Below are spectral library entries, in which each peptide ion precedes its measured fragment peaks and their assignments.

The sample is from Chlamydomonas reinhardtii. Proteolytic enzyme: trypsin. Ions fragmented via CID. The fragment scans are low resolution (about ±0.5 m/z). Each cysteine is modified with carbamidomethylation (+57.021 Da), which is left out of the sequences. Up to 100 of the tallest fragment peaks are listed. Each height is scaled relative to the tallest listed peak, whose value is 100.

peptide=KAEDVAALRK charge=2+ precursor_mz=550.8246
	207.0 <2>
	244.2 <1>
	249.0 <2>
	267.0 <5>
	276.3 <2>
	294.1 <3>
	295.2 <2>
	300.4 <1>
	307.1 <1>
	315.1 <1>
	337.1 <2>
	351.0 <3>
	359.1 <4>
	361.0 <2>
	369.1 <1>
	376.2 <3>
	377.2 <3>
	387.1 <3>
	399.2 <2>
	404.0 <2>
	406.0 <2>
	410.3 <1>
	416.3 <5>
	417.0 <3>
	429.5 <2>
	430.4 <2>
	434.5 <3>
	443.6 <2>
	444.3 <4> (b4)
	452.3 <2>
	460.1 <2>
	461.8 <6>
	468.7 <3>
	475.4 <2>
	477.9 <8>
	478.8 <2>
	479.7 <3>
	484.6 <2>
	486.9 <32> (y9++)
	488.5 <1>
	493.6 <3>
	497.0 <3>
	504.9 <2>
	507.1 <6>
	508.1 <2>
	512.2 <1>
	513.9 <2>
	515.2 <4>
	516.1 <2>
	517.2 <2>
	518.5 <3>
	519.2 <3>
	521.3 <3>
	522.3 <4>
	523.2 <5>
	528.1 <2>
	529.4 <1>
	530.2 <1>
	532.1 <27>
	533.0 <100>
	534.0 <21>
	534.8 <4>
	536.5 <3>
	538.3 <3>
	539.5 <4>
	541.4 <31>
	542.3 <28>
	543.1 <2>
	544.3 <3>
	558.3 <3> (y5)
	559.6 <3>
	563.9 <2>
	567.7 <2>
	568.8 <2>
	571.6 <3>
	594.7 <2>
	606.7 <1>
	614.3 <1>
	615.2 <3>
	636.0 <2>
	651.7 <3>
	657.3 <9> (y6)
	658.1 <2>
	672.0 <1>
	693.0 <2>
	702.4 <3>
	772.4 <4> (y7)
	773.5 <5>
	774.5 <2>
	799.4 <2>
	808.5 <2>
	830.9 <3>
	832.7 <4>
	833.8 <2>
	844.3 <3>
	845.5 <2>
	901.5 <7> (y8)
	902.8 <2>
	972.6 <8> (y9)
	973.6 <3> (y9 M+1)
Confidence: 99%

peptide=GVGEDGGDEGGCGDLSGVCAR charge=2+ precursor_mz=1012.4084
	406.1 <25> (y3)
	407.1 <6> (y3 M+1)
	458.2 <7> (b5)
	505.3 <6> (y4)
	562.2 <36> (y5)
	563.3 <7> (y5 M+1)
	619.4 <8>
	649.3 <48> (y6)
	650.3 <8> (y6 M+1)
	669.3 <7>
	687.2 <9> (b8)
	728.3 <10>
	734.3 <7>
	762.3 <42> (y7)
	763.3 <12> (y7 M+1)
	767.4 <10>
	768.4 <7>
	783.9 <12> (y16++)
	798.3 <12> (b9-H2O)
	809.3 <7>
	816.3 <8> (b9)
	841.4 <9> (y17++)
	850.6 <5>
	855.4 <8> (b10-H2O)
	865.3 <8>
	877.4 <10> (y8)
	883.4 <6>
	896.4 <7>
	897.3 <13>
	899.4 <8>
	914.5 <9>
	916.5 <6> (y9-H2O)
	925.5 <15>
	930.4 <5> (b11)
	934.5 <92> (y9 or y19++)
	935.4 <16>
	947.6 <6>
	953.6 <12>
	954.5 <10>
	958.6 <6>
	963.0 <21>
	963.9 <10>
	967.4 <12>
	968.6 <11>
	971.5 <11>
	972.4 <5>
	975.5 <7>
	976.4 <18>
	977.4 <6>
	978.4 <5>
	979.5 <8>
	983.5 <9>
	984.5 <9>
	985.5 <8>
	986.4 <6>
	989.4 <5>
	991.5 <6>
	992.6 <6>
	993.5 <35>
	994.5 <100>
	995.4 <43>
	996.6 <6>
	999.7 <7>
	1003.3 <6>
	1053.6 <24>
	1054.5 <11>
	1090.5 <12> (b12)
	1094.5 <20> (y10)
	1095.4 <8> (y10 M+1)
	1139.3 <7>
	1151.5 <29> (y11)
	1152.5 <8> (y11 M+1)
	1208.5 <63> (y12)
	1209.4 <27> (y12 M+1)
	1244.4 <7> (b14-H2O)
	1262.4 <21> (b14)
	1263.5 <7> (b14 M+1)
	1319.6 <9>
	1337.5 <38> (y13)
	1338.6 <17> (y13 M+1)
	1339.6 <6>
	1357.5 <9> (b15-H2O)
	1375.6 <14> (b15)
	1376.6 <5> (b15 M+1)
	1426.6 <5>
	1444.5 <14> (b16-H2O)
	1445.6 <7> (b16-H2O M+1)
	1452.6 <13> (y14)
	1453.7 <7> (y14 M+1)
	1462.6 <19> (b16)
	1509.7 <12> (y15)
	1566.7 <38> (y16)
	1567.7 <16> (y16 M+1)
	1600.7 <14> (b18-H2O)
	1601.6 <6>
	1618.7 <22> (b18)
	1619.6 <11> (b18 M+1)
	1681.6 <9> (y17)
	1682.7 <7> (y17 M+1)
	1849.8 <5>
Confidence: 99%

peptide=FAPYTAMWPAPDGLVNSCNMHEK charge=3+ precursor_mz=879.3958
	344.2 <1>
	564.4 <2>
	580.4 <1>
	633.4 <2>
	651.4 <2> (b6)
	750.6 <8>
	751.5 <4>
	764.5 <2>
	782.5 <3> (b7)
	783.5 <2> (b7 M+1)
	786.5 <1>
	795.4 <1>
	796.0 <1>
	800.8 <8> (b15-H2O++ or y21-H2O+++)
	801.5 <14>
	807.3 <100>
	813.3 <1>
	826.3 <1>
	830.8 <2>
	835.2 <47> (y15++)
	836.0 <12>
	918.6 <1>
	919.6 <2>
	928.2 <31> (y16++)
	929.1 <8>
	950.5 <2>
	958.2 <1>
	968.5 <6> (b8)
	969.5 <4> (b8 M+1)
	970.5 <1>
	993.7 <16> (y17++)
	994.4 <6>
	995.1 <2>
	1019.3 <2> (y8)
	1020.3 <1> (y8 M+1)
	1029.3 <13> (y18++)
	1030.1 <6>
	1048.6 <1>
	1079.7 <13> (y19++)
	1080.6 <5>
	1161.3 <3> (y20++)
	1162.2 <1>
	1209.8 <8> (y21++)
	1210.7 <5>
	1217.8 <1>
	1288.7 <1>
Confidence: 99%